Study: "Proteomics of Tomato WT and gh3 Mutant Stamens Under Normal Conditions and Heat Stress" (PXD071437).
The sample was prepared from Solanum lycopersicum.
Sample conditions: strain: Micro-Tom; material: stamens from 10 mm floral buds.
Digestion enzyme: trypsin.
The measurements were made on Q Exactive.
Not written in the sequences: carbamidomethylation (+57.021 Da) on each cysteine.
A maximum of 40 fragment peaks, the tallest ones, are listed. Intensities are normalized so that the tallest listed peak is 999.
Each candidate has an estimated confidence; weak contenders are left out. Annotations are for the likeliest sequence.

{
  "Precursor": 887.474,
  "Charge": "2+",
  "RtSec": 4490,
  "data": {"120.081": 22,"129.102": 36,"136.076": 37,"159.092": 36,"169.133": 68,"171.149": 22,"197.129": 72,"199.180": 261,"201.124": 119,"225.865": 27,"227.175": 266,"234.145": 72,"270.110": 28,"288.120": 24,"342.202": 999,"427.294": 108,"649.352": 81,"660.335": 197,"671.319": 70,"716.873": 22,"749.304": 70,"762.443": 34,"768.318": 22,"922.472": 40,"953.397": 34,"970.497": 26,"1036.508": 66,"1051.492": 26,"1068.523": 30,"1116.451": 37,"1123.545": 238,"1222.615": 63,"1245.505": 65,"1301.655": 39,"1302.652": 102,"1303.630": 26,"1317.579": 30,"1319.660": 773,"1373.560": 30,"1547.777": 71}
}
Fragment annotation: y2 at 234.15, y6 at 649.35, y7 at 762.44, y8 at 922.47, y9 at 1036.51, y10 at 1123.55, y11 at 1222.62, y12 at 1319.66, y12++ at 660.34, y13++ at 716.87, y14 at 1547.78, b2 at 227.18, b3 at 342.20, y1-H2O at 129.10, y12-H2O at 1301.66, y12-NH3 at 1302.65, a2 at 199.18, int(PV-CO) at 169.13, int(PV) at 197.13, int(IS) at 201.12, int(PVSNCI) at 671.32
Candidates:
1. LIDIPVSNCINSTISK, 99%
Chemical formula: C76H132N20O26S | Calculated monoisotopic mass: 1772.9342 Da | Cleavages seen: 10 of 15 | Source protein: Glucose-1-phosphate adenylyltransferase (LOC101253868, A0A3Q7J4G5) | Position in protein: 122-137